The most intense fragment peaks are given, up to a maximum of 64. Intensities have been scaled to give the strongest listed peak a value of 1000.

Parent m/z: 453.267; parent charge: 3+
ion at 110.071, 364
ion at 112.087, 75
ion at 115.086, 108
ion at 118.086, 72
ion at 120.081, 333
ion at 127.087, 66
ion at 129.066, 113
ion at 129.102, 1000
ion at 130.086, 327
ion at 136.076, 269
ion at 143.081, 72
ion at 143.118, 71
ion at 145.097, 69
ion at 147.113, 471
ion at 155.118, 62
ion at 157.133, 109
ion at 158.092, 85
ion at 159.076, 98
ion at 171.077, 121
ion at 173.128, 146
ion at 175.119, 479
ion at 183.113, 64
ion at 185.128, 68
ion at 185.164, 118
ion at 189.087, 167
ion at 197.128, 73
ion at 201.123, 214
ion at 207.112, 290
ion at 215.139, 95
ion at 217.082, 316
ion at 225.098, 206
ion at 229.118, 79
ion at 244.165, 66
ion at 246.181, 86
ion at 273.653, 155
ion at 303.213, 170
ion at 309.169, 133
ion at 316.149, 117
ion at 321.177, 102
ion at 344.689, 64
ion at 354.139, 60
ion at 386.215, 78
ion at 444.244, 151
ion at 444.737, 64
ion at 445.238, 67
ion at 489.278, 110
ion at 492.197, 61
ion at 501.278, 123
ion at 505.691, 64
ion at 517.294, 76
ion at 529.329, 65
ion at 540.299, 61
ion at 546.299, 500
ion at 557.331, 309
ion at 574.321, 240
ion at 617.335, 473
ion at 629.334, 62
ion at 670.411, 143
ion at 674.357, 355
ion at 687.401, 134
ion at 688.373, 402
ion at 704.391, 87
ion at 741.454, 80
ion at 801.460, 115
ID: KSEVILAAGGEKR
ID confidence: 0.99
Not ruled out: n/a
Modifications: none
Theoretical neutral mass: 1356.7725 Da
Explained intensity: 33%
Bonds covered: 8 of 12
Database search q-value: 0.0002
Order not shown by the fragments: K1-V4, G10-E11
Matched peaks: y1 at 175.119, y2 at 303.213, y4 at 489.278, y5 at 546.299, y5 2+ at 273.653, y6 at 617.335, y6 2+ at 309.169, y7 at 688.373, y7 2+ at 344.689, y8 at 801.460, b4 at 444.244, b5 at 557.331, b6 at 670.411, b7 at 741.454, y1-NH3 at 158.092, b5-NH3 at 540.299, SEV internal at 316.149, imm(R-NH3) at 112.087

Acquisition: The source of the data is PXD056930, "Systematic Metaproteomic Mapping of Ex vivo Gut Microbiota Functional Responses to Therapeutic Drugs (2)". Sample details: organism: human gut metagenome; material: feces (ex vivo cultured gut microbiota). For digestion, trypsin was used. Fragment spectra were generated by HCD and measured on Orbitrap Exploris 480.